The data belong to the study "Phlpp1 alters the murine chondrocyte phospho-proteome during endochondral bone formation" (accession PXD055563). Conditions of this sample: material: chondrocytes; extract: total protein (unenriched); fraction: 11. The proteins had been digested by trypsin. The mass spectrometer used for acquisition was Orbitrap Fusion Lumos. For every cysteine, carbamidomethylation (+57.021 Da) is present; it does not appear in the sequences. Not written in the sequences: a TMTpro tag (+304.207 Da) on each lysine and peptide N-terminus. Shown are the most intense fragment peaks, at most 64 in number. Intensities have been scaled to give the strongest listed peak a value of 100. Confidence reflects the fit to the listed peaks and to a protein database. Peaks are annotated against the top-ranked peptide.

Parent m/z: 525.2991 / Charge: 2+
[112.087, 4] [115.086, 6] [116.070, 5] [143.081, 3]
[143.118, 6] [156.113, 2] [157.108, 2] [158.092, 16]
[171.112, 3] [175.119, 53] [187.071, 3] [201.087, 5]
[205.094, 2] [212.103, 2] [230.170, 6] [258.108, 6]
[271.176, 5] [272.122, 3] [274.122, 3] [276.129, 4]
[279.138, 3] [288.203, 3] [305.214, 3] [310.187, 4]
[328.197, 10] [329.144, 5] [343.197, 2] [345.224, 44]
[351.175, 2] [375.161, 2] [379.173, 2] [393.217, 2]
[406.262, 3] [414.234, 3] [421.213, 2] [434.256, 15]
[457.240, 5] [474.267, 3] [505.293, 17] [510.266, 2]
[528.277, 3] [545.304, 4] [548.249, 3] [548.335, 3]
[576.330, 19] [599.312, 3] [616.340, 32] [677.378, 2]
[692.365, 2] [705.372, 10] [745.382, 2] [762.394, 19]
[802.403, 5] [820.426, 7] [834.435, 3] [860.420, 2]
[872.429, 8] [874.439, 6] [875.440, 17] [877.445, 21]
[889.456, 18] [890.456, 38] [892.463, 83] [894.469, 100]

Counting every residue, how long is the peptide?
A total of 7 residues.

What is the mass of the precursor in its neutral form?
1048.584 Da, obtained as 2 × (m/z − 1.00728).

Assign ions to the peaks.
175.12 = y1 +R; 288.20 = y2 +L; 345.22 = y3 +G; 474.27 = y4 +E; 545.30 = y5 +A; 616.34 = y6 +A; 434.26 = b1 +E; 505.29 = b2 +A; 576.33 = b3 +A; 705.37 = b4 +E; 762.39 = b5 +G; 157.11 = y1-H2O; 158.09 = y1-NH3; 271.18 = y2-NH3; 328.20 = y3-NH3; 457.24 = y4-NH3; 528.28 = y5-NH3; 599.31 = y6-NH3; 406.26 = a1; 548.34 = a3; 677.38 = a4; 258.11 = internal AEG; 272.12 = internal AAE; 329.14 = internal AAEG; 112.09 = imm(R-NH3); 305.21 = whole tag

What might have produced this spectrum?
EAAEGLR, confident, 99%

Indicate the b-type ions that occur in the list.
b1, b2, b3, b4 and b5.

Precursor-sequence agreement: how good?
m/z calculated: 525.2992. Resulting error: -0.1 ppm.